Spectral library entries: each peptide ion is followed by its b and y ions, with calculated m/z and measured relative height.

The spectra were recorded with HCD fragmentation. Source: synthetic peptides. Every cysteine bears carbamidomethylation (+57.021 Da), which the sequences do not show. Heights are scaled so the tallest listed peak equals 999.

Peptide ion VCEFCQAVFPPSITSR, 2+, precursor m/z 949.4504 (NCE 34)
  175.119 ... 218 <y1+>
  260.106 ... 74 <b2+>
  389.149 ... 94 <b3+>
  660.367 ... 61 <y6+>
  757.420 ... 999 <y7+>
  904.489 ... 519 <y8+>
  1003.557 ... 179 <y9+>
  1074.594 ... 253 <y10+>
  1202.653 ... 132 <y11+>
  1362.683 ... 78 <y12+>
  1509.752 ... 57 <y13+>

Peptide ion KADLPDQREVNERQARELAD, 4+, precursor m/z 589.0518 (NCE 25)
  134.045 ... 4 <y1+>
  200.139 ... 7 <b2+>
  205.082 ... 2 <y2+>
  315.166 ... 14 <b3+>
  428.250 ... 15 <b4+>
  479.757 ... 8 <y8++>
  517.934 ... 3 <b13+++>
  527.270 ... 2 <b9++>
  529.273 ... 2 <y13+++>
  571.959 ... 999 <y14+++>
  584.299 ... 3 <b15+++>
  610.301 ... 3 <y15+++>
  636.333 ... 2 <b16+++>
  640.330 ... 209 <b6+>
  642.652 ... 28 <y16+++>
  650.834 ... 5 <y11++>
  674.347 ... 4 <y6+>
  680.347 ... 67 <y17+++>
  698.347 ... 4 <b12++>
  718.689 ... 71 <y18+++>
  742.368 ... 171 <y19+++>
  802.405 ... 2 <y7+>

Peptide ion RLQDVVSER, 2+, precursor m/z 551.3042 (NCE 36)
  175.119 ... 837 <y1+>
  270.192 ... 45 <b2+>
  304.162 ... 47 <y2+>
  306.677 ... 27 <b5++>
  356.211 ... 12 <b6++>
  391.194 ... 69 <y3+>
  398.251 ... 85 <b3+>
  399.727 ... 26 <b7++>
  490.262 ... 76 <y4+>
  513.278 ... 999 <b4+>
  589.330 ... 877 <y5+>
  612.346 ... 381 <b5+>
  704.357 ... 174 <y6+>
  711.415 ... 348 <b6+>
  798.447 ... 192 <b7+>
  832.416 ... 272 <y7+>
  927.489 ... 387 <b8+>
  945.500 ... 416 <y8+>

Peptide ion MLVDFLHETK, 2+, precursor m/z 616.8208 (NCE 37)
  147.113 ... 116 <y1+>
  245.132 ... 999 <b2+>
  248.160 ... 161 <y2+>
  377.203 ... 170 <y3+>
  387.711 ... 33 <y6++>
  445.224 ... 47 <y7++>
  459.227 ... 30 <b4+>
  494.759 ... 36 <y8++>
  514.262 ... 858 <y4+>
  627.346 ... 240 <y5+>
  774.414 ... 426 <y6+>
  889.441 ... 563 <y7+>
  988.510 ... 579 <y8+>
  1101.594 ... 176 <y9+>

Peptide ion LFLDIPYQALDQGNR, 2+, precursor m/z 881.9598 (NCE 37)
  175.119 ... 69 <y1+>
  261.160 ... 492 <b2+>
  346.183 ... 36 <y3+>
  374.244 ... 41 <b3+>
  474.242 ... 434 <y4+>
  489.271 ... 143 <b4+>
  581.286 ... 28 <y10++>
  589.269 ... 55 <y5+>
  702.353 ... 44 <y6+>
  773.390 ... 101 <y7+>
  901.449 ... 62 <y8+>
  1064.512 ... 97 <y9+>
  1161.565 ... 999 <y10+>
  1274.649 ... 86 <y11+>
  1389.676 ... 65 <y12+>
  1502.760 ... 37 <y13+>